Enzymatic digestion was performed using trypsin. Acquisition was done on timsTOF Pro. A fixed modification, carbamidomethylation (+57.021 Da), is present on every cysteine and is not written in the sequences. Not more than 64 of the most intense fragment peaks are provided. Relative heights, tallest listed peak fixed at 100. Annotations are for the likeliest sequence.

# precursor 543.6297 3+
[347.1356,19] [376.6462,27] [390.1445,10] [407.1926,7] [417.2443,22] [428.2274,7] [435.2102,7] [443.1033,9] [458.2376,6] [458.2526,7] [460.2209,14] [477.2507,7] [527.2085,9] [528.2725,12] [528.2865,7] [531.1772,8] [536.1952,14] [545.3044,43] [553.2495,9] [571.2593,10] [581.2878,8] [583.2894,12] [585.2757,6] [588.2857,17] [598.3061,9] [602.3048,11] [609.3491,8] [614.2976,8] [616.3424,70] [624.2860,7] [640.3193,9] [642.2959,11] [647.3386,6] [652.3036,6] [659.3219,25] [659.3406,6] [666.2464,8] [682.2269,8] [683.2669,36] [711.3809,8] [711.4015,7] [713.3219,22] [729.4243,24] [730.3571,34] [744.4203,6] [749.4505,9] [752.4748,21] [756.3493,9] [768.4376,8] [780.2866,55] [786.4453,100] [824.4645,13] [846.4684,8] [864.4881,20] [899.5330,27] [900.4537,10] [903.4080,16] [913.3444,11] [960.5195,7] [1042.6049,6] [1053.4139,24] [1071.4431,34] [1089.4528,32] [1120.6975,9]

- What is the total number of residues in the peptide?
  15 amino acid residues.

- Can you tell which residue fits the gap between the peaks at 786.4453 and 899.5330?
  A difference of 113.0877 is observed; it matches leucine or isoleucine (L/I), residue mass 113.0841.

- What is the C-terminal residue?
  Arginine (R)

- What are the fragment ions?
  786.4453 y7, 616.3424 y5, 545.3044 y4, 730.3571 b7, 899.5330 y8, 659.3219 b6, 729.4243 y6, 417.2443 y3, 713.3219 b7-17, 347.1356 b3, 588.2857 b5, 460.2209 b4, 528.2725 y4-17, 642.2959 b6-17, 571.2593 b5-17, 900.4537 b9, 768.4376 y7-18, 711.4015 y6-18

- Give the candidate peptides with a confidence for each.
  MTNIQAAIGLAQLER (confidence 0.99)

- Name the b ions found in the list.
  b3, b4, b5, b6, b7 and b9.